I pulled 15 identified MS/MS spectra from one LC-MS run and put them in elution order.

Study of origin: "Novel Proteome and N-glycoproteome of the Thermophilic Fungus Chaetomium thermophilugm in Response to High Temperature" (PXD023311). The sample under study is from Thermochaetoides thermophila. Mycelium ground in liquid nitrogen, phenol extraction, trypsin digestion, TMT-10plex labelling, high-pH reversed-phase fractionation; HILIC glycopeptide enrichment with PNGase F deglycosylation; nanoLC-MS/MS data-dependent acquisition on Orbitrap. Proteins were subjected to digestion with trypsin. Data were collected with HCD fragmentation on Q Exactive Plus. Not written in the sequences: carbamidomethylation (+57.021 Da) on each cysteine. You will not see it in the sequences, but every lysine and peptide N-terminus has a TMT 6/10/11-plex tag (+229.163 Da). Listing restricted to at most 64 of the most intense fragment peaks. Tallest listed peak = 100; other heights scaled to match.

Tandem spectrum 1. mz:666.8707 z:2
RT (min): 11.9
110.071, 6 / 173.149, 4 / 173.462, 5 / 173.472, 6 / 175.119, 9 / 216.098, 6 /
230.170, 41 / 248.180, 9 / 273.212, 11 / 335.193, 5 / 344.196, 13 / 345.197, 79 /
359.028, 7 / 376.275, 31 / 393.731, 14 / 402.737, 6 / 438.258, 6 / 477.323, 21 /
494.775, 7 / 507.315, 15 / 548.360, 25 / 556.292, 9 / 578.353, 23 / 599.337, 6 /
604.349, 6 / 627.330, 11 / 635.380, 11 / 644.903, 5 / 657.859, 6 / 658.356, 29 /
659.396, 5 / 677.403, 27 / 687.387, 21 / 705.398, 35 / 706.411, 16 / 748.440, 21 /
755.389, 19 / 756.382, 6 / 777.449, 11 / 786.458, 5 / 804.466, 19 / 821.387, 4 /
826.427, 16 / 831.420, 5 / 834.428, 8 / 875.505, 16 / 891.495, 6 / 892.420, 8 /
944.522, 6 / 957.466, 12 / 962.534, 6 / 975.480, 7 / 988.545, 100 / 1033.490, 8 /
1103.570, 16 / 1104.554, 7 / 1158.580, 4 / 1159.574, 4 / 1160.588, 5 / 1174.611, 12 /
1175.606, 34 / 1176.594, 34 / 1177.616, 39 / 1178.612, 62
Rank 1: DPNAQAMK, confident
Marked peaks: whole tag 230.170; b1 345.197; y1 376.275; y7^2 494.775; y2 507.315; b3 556.292; y3 578.353; a4 599.337; b4 627.330; parent-NH3^2 658.356; y4 706.411; b5 755.389; y5 777.449; b6 826.427; y6 891.495; b7 957.466; y7 988.545

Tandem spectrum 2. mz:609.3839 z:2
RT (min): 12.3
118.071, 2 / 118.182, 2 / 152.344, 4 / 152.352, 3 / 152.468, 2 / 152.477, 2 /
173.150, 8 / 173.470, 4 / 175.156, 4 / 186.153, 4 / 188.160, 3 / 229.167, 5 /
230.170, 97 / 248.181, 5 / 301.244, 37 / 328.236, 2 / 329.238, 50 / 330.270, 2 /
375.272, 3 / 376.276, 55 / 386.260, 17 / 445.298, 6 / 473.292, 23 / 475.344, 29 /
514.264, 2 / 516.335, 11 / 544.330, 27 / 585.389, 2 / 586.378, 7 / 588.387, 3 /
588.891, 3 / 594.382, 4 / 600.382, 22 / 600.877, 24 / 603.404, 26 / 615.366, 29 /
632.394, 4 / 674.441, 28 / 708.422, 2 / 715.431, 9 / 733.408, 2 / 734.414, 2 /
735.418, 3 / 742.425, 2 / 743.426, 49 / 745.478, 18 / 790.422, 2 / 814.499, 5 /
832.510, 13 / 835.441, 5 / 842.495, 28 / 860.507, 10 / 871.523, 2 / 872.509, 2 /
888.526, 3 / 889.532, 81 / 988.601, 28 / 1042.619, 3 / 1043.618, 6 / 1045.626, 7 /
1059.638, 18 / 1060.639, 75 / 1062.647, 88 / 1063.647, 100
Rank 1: VGSAAQVK, confident
Marked peaks: whole tag 230.170; a1 301.244; b1 329.238; y1 376.276; b2 386.260; a3 445.298; b3 473.292; y2 475.344; a4 516.335; b4 544.330; y3-H2O 585.389; y3-NH3 586.378; parent-H2O^2 600.382; parent-NH3^2 600.877; y3 603.404; b5 615.366; y4 674.441; a6 715.431; b6 743.426; y5 745.478; y6-H2O 814.499; y6 832.510; b7 842.495; y7-H2O 871.523; y7-NH3 872.509; y7 889.532

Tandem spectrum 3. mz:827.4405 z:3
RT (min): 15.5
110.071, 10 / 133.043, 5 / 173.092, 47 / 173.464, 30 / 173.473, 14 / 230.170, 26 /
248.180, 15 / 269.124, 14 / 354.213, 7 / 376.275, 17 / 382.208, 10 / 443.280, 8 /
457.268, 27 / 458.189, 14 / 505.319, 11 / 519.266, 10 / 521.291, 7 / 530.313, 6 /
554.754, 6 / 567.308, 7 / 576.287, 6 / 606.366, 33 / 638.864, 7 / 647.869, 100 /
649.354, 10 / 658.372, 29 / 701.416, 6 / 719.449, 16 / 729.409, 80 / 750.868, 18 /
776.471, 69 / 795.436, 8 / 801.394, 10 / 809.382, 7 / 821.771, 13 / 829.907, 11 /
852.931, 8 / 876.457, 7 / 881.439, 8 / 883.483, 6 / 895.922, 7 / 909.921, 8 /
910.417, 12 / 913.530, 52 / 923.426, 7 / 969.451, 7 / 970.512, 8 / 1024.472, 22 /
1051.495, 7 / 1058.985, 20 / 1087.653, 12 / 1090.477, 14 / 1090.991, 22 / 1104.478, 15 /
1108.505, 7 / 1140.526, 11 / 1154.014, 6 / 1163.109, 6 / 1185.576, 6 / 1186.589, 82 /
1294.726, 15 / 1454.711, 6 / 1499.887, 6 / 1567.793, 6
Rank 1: AAASQAPGSTDPGNIHGLTEK, confident
Marked peaks: immonium H 110.071; whole tag 230.170; internal-PGN 269.124; y1 376.275; internal-PGNI 382.208; b3 443.280; y6^2 457.268; internal-PGSTD 458.189; y2 505.319; internal-PGNIH 519.266; b4 530.313; internal-PGNIHG 576.287; y3 606.366; y10-H2O^2 638.864; y10^2 647.869; b5 658.372; a6 701.416; y4 719.449; b6 729.409; y5 776.471; parent-NH3^3 821.771; b16^2 852.931; y15^2 876.457; b17^2 881.439; b8 883.483; y6 913.530; b9 970.512; b11 1186.589; y10 1294.726; b14 1454.711; b15 1567.793

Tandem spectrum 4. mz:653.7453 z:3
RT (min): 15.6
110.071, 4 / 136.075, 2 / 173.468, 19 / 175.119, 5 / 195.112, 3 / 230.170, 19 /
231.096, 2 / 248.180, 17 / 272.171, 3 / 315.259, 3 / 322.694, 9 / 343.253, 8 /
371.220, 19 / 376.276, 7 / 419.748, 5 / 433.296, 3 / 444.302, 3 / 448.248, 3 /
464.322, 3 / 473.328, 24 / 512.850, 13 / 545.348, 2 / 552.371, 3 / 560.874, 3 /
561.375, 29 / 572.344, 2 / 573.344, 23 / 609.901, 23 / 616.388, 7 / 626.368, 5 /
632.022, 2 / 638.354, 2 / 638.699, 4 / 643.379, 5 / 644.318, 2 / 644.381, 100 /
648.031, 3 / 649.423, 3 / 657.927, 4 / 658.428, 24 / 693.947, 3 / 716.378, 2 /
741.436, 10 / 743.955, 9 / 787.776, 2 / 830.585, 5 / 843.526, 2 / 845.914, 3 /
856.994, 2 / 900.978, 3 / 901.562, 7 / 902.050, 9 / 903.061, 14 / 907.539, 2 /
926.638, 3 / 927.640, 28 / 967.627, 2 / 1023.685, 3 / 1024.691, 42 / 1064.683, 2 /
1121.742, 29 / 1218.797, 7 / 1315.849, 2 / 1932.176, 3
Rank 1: LTEAPPPPPKPK, confident
Marked peaks: internal-PP 195.112; whole tag 230.170; internal-TE 231.096; a1 315.259; b1 343.253; y1 376.276; b2 444.302; y4^2 464.322; y2 473.328; y5^2 512.850; a3 545.348; internal-PPK 552.371; y6^2 561.375; b3 573.344; y7^2 609.901; a4 616.388; b4-H2O 626.368; b4 644.381; internal-PPPK 649.423; y8^2 658.428; y9^2 693.947; b5 741.436; b10^2 743.955; y3 830.585; internal-PPPPPK 843.526; y4 927.640; y5 1024.691; y6 1121.742; y7 1218.797; y8 1315.849

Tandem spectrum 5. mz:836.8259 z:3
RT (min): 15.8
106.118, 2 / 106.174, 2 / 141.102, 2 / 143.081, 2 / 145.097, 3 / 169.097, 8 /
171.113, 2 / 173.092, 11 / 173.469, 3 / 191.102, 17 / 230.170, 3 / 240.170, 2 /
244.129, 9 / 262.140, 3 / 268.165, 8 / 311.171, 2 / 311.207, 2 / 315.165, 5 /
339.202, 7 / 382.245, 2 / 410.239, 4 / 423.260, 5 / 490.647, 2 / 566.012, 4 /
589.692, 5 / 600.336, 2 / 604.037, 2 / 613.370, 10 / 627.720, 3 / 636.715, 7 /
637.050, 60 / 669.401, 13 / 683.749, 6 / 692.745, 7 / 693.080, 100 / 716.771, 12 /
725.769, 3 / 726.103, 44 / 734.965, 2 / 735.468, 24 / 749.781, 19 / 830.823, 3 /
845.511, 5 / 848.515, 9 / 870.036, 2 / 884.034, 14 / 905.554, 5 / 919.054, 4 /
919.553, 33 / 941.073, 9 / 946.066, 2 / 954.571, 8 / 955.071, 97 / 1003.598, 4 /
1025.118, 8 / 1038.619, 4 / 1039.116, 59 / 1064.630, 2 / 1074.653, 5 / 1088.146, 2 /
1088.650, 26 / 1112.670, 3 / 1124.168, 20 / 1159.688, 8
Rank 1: KEEPAVKPEAAAPAVAATA, confident
Marked peaks: internal-PA-CO 141.102; internal-AA 143.081; internal-PA 169.097; internal-AV 171.113; y2-H2O 173.092; y2 191.102; whole tag 230.170; y3-H2O 244.129; y3 262.140; internal-PAV 268.165; internal-AAAP 311.171; y4-H2O 315.165; internal-APAV 339.202; internal-PAVAA 410.239; b3^2 423.260; y7 600.336; b7^2 735.468; parent-H2O^3 830.823; b3 845.511; b9^2 848.515; b10^2 884.034; b11^2 919.553; b12-H2O^2 946.066; b12^2 955.071; b13^2 1003.598; b14^2 1039.116; b15^2 1088.650; b6 1112.670; b16^2 1124.168; b17^2 1159.688

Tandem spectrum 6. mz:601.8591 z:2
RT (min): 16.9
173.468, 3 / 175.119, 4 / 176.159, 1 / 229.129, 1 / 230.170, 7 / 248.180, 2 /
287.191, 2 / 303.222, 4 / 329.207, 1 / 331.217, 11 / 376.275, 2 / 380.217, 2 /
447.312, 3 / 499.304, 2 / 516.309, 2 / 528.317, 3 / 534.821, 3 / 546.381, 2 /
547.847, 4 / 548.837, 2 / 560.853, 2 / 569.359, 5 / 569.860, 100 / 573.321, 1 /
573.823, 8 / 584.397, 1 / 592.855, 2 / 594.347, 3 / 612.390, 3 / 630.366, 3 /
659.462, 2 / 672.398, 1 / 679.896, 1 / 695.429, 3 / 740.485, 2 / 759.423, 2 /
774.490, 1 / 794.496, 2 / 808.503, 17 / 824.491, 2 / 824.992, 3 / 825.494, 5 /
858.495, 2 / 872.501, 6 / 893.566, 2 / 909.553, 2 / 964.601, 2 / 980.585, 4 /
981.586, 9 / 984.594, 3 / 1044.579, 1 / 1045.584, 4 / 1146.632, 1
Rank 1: TPALM[+15.9949]VVAR, probable
Marked peaks: y1 175.119; y2-NH3 229.129; whole tag 230.170; a1 303.222; b1 331.217; b3 499.304; parent-CH4SO^2 569.860; a4 584.397; parent-H2O^2 592.855; b4 612.390; b5-CH4SO 695.429; b5 759.423; b6-CH4SO 794.496; y8-CH4SO 808.503; b6 858.495; y8 872.501; b7-CH4SO 893.566; b8-CH4SO 964.601
Probably mixed in: KVTEDDLVAK, charge 3, m/z 602.37; its peaks: y1 376.275; y2 447.312; y3 546.381; y4 659.462; y5 774.490; b6 1146.632

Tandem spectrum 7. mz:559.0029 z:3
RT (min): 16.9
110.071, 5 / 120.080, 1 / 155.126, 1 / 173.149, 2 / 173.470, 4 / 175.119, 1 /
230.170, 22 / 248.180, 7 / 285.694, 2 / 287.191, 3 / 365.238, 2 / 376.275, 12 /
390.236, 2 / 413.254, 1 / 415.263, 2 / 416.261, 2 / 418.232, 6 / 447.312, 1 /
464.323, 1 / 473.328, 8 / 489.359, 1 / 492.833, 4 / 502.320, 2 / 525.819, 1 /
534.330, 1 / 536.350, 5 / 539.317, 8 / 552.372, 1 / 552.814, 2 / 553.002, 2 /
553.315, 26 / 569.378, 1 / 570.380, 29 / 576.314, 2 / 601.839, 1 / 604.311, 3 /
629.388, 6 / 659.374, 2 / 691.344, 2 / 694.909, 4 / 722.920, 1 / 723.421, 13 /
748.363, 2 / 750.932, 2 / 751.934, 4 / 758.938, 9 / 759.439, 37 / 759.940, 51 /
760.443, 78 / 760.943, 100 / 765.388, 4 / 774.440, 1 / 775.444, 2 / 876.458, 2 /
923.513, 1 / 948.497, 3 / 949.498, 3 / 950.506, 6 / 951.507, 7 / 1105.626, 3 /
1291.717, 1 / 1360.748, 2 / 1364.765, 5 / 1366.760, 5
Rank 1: GMWSGKPPK, confident
Marked peaks: whole tag 230.170; y3^2 285.694; b1 287.191; y1 376.275; a2 390.236; b2 418.232; y4^2 464.323; y2 473.328; y5^2 492.833; internal-SGK 502.320; y6^2 536.350; y3-H2O 552.372; parent-H2O^3 553.002; b6^2 553.315; y3 570.380; a3 576.314; b7^2 601.839; b3 604.311; y7^2 629.388; b4 691.344; y8^2 694.909; b5 748.363; b6 1105.626

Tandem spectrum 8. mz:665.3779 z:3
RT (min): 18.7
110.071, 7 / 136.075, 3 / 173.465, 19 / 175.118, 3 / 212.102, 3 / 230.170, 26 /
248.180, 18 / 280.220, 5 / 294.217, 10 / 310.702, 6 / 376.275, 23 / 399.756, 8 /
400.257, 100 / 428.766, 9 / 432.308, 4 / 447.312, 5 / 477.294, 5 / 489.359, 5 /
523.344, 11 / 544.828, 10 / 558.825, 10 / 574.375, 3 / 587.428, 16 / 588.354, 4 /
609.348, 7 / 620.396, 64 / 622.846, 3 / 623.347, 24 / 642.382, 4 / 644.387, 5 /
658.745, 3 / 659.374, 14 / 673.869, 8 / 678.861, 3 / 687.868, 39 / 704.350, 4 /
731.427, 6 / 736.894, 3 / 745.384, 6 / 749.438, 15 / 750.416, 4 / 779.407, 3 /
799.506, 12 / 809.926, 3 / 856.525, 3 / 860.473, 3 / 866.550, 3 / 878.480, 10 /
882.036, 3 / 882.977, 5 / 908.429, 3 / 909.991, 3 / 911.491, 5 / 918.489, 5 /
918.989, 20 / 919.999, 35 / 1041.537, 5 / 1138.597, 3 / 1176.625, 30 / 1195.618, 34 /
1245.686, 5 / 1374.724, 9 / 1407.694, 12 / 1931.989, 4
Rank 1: KPDGPYEEPFK, confident
Marked peaks: immonium Y 136.075; whole tag 230.170; b1^2 294.217; y3^2 310.702; y1 376.275; b3^2 400.257; b4^2 428.766; b5^2 477.294; y2 523.344; b6^2 558.825; b1 587.428; y3 620.396; b7^2 623.347; parent-H2O^3 659.374; b8-H2O^2 678.861; b8^2 687.868; y10^2 704.350; y4-H2O 731.427; y4 749.438; b3 799.506; b10^2 809.926; b4 856.525; y5-H2O 860.473; y5 878.480; y6 1041.537; y7 1138.597; y8 1195.618; b7 1245.686; b8 1374.724; y10 1407.694

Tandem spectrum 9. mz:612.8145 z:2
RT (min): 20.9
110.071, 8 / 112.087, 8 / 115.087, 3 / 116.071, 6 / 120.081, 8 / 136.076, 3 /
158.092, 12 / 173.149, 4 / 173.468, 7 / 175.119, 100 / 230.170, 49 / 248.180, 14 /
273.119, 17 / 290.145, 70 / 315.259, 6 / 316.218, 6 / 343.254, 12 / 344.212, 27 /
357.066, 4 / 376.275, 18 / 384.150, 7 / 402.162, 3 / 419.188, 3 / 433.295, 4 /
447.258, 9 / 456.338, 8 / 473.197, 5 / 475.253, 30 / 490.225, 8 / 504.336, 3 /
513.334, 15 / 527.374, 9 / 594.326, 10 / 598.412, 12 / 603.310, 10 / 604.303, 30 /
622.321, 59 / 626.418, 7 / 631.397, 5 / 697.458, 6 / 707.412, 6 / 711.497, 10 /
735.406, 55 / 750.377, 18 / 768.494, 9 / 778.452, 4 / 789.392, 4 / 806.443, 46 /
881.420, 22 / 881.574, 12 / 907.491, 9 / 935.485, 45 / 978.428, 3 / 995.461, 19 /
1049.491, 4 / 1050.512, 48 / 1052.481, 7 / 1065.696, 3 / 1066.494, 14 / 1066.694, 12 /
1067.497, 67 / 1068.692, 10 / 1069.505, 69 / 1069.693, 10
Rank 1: NMFLAEDR, confident
Marked peaks: immonium R-NH3 112.087; immonium F 120.081; y1-NH3 158.092; y1 175.119; whole tag 230.170; y2-NH3 273.119; y2 290.145; a1 316.218; b1 344.212; y3-NH3 402.162; y3 419.188; a2 447.258; y4-NH3 473.197; b2 475.253; y4 490.225; a3 594.326; y5 603.310; parent-NH3^2 604.303; b3 622.321; a4 707.412; b4 735.406; y6 750.377; a5 778.452; b5 806.443; y7 881.420; a6 907.491; b6 935.485; b7 1050.512

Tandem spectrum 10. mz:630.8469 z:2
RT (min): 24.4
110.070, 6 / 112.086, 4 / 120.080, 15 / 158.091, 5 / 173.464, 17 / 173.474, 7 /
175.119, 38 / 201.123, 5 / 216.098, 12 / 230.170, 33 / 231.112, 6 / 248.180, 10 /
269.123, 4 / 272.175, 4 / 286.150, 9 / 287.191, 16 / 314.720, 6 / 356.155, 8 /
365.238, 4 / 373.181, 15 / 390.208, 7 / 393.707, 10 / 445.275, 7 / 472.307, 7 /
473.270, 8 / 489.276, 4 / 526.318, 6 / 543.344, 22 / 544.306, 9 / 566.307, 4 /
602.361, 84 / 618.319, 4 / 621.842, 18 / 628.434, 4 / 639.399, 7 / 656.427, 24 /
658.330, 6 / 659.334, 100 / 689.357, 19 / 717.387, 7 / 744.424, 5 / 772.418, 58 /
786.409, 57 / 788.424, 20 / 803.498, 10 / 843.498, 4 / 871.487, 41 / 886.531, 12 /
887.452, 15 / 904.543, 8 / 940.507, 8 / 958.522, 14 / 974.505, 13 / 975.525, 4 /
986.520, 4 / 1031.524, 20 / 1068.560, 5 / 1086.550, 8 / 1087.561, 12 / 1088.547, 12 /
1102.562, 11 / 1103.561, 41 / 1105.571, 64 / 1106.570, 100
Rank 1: GWADLVSQR, confident
Marked peaks: immonium R-NH3 112.086; y1-NH3 158.091; y1 175.119; internal-SQ 216.098; whole tag 230.170; y2-NH3 286.150; b1 287.191; y3-NH3 373.181; y3 390.208; a2 445.275; b2 473.270; y4 489.276; b3 544.306; y5 602.361; parent-H2O^2 621.842; b4 659.334; y6 717.387; a5 744.424; b5 772.418; y7 788.424; b6 871.487; b7-H2O 940.507; b7 958.522; y8 974.505; b8-H2O 1068.560

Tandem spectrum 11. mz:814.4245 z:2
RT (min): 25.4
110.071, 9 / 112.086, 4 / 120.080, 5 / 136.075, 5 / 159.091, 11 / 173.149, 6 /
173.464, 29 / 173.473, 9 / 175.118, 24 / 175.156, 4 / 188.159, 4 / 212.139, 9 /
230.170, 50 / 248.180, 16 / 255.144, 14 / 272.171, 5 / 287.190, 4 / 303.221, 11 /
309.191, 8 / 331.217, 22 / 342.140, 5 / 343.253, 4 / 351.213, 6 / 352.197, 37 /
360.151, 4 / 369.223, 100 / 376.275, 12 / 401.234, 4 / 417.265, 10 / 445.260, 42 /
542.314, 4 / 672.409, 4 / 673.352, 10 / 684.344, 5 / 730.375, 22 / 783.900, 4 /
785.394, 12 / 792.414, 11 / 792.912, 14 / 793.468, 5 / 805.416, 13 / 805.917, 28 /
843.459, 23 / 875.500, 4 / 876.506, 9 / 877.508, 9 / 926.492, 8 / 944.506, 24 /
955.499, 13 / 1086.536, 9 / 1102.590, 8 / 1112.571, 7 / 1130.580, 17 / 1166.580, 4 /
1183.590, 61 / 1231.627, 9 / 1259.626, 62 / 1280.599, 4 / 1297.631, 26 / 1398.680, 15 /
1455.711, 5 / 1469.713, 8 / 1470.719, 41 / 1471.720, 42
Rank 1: TNPMGITWEPPR, confident
Marked peaks: immonium R-NH3 112.086; immonium W 159.091; y1 175.118; whole tag 230.170; y2-NH3 255.144; y2 272.171; a1 303.221; b1 331.217; y3-H2O 351.213; y3-NH3 352.197; y3 369.223; a2 417.265; b2 445.260; b3 542.314; b4 673.352; y5 684.344; b5 730.375; y6 785.394; parent-H2O^2 805.416; parent-NH3^2 805.917; b6 843.459; b7-H2O 926.492; b7 944.506; y8 955.499; y9 1086.536; a8 1102.590; b8-H2O 1112.571; b8 1130.580; y10 1183.590; a9 1231.627; b9 1259.626; y11-NH3 1280.599; y11 1297.631

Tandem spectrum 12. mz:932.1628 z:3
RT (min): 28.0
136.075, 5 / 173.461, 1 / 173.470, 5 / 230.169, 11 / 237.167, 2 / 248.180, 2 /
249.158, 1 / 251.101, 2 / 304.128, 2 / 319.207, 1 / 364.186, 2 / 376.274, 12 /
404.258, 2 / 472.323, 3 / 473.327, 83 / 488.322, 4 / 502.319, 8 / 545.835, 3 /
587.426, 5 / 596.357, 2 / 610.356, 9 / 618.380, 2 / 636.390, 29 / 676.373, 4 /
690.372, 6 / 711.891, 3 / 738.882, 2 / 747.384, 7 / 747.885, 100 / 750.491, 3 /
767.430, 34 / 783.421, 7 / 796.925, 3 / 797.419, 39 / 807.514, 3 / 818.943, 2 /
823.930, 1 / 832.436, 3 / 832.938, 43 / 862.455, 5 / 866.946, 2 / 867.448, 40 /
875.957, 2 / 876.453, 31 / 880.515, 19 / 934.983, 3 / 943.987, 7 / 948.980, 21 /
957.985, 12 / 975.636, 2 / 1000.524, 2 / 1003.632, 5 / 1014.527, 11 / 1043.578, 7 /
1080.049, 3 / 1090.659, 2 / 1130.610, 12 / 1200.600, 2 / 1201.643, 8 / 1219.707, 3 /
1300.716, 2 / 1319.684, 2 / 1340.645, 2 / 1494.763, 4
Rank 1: KYGPVSECDVASYIMYPK, confident
Marked peaks: immonium Y 136.075; whole tag 230.169; y2^2 237.167; internal-SY 251.101; internal-SYI 364.186; y1 376.274; b3^2 404.258; y2 473.327; b5^2 502.319; b6^2 545.835; b1 587.426; b7^2 610.356; y3-H2O 618.380; y3 636.390; b8^2 690.372; b9-H2O^2 738.882; b9^2 747.885; b2 750.491; y4 767.430; b10^2 797.419; b3 807.514; b11-H2O^2 823.930; b11^2 832.938; b12-H2O^2 867.448; b12^2 876.453; y5 880.515; b13-H2O^2 948.980; b13^2 957.985; a5 975.636; b5 1003.632; b14^2 1014.527; y6 1043.578; b15^2 1080.049; b6 1090.659; y7 1130.610; y8 1201.643; b7 1219.707; y9 1300.716; b9 1494.763

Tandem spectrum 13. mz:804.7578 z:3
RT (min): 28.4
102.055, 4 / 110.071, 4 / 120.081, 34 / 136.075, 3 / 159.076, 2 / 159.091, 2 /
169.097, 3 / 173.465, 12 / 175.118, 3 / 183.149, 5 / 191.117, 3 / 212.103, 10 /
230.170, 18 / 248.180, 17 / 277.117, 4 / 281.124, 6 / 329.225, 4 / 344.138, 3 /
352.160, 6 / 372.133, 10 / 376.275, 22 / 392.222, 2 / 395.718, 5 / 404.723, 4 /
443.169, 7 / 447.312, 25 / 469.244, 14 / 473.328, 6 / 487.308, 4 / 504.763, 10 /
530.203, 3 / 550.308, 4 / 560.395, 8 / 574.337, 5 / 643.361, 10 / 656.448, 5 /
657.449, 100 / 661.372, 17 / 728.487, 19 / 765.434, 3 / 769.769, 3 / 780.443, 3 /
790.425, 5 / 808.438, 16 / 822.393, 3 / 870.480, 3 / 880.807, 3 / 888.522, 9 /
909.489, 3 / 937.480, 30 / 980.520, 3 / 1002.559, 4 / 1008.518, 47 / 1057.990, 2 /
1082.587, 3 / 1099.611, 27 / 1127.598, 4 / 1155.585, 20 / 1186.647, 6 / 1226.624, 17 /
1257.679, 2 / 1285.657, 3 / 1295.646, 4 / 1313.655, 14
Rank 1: VSASSFEAFASPNCAPLAK, confident
Marked peaks: immonium E 102.055; immonium F 120.081; internal-SA 159.076; internal-AP 169.097; internal-PN 212.103; whole tag 230.170; internal-FE 277.117; y4^2 329.225; internal-PNC 372.133; y1 376.275; internal-PNCA 443.169; y2 447.312; b3 487.308; y8^2 550.308; y3 560.395; b4 574.337; b5-H2O 643.361; y4 657.449; b5 661.372; y5 728.487; a6 780.443; b6-H2O 790.425; b6 808.438; y6 888.522; a7 909.489; b7 937.480; a8 980.520; y7 1002.559; b8 1008.518; y8-NH3 1082.587; y8 1099.611; a9 1127.598; b9 1155.585; y9 1186.647; b10 1226.624; y10 1257.679; a11 1285.657; b11-H2O 1295.646; b11 1313.655

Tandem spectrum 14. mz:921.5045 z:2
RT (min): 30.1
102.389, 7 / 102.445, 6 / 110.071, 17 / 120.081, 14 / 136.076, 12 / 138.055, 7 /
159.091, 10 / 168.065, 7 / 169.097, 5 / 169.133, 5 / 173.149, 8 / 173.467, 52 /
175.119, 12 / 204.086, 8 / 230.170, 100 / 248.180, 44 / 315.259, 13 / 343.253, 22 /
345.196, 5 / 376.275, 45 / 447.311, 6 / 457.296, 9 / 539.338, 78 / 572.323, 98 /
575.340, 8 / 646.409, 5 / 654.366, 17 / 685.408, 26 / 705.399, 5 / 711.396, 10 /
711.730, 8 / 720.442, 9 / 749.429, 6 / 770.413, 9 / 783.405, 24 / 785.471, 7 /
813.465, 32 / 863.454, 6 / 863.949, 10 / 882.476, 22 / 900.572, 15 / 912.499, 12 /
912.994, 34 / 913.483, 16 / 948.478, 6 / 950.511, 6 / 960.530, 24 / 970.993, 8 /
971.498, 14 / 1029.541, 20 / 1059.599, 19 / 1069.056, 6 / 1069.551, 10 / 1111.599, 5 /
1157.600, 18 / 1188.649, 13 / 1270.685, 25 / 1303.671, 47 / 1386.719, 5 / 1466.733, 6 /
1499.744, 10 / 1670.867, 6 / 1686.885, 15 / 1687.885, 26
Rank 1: LNDIQFVEDYK, confident
Marked peaks: immonium F 120.081; immonium Y 136.076; whole tag 230.170; a1 315.259; b1 343.253; y1 376.275; b2 457.296; y2 539.338; b3 572.323; y3 654.366; b4 685.408; y4 783.405; a5 785.471; b5 813.465; y5 882.476; parent-H2O^2 912.499; parent-NH3^2 912.994; b6 960.530; y6 1029.541; b7 1059.599; y7 1157.600; b8 1188.649; y8 1270.685; b9 1303.671; b10 1466.733; y10 1499.744

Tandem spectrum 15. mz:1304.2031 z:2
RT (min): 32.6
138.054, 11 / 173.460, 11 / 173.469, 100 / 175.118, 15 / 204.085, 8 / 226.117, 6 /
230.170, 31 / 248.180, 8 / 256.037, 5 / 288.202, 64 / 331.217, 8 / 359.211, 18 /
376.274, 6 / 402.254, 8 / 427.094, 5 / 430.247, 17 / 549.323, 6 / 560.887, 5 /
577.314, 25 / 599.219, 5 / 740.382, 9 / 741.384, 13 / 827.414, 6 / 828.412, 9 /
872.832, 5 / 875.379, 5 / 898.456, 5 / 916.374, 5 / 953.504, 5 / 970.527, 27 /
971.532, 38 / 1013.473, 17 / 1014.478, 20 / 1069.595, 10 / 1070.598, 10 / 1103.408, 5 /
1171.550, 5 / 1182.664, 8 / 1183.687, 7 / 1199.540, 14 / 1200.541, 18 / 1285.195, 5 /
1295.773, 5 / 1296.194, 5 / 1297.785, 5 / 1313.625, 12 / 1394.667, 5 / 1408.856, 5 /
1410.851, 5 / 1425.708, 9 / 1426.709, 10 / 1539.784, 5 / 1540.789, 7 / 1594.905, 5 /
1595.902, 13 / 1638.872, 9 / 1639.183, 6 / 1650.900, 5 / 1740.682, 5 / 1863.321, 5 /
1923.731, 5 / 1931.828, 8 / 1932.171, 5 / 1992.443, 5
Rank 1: EAFYSADGEILIVPQTGALDIR, probable
Marked peaks: y1 175.118; whole tag 230.170; y2 288.202; a1 331.217; b1 359.211; a2 402.254; b2 430.247; a3 549.323; b3 577.314; b4 740.382; b5 827.414; b6 898.456; y9-NH3 953.504; y9 970.527; b7 1013.473; b7 M+1 1014.478; y10 1069.595; y10 M+1 1070.598; y11 1182.664; b9 1199.540; b9 M+1 1200.541; y12 1295.773; y13 1408.856; b11 1425.708; b11 M+1 1426.709; y15 1594.905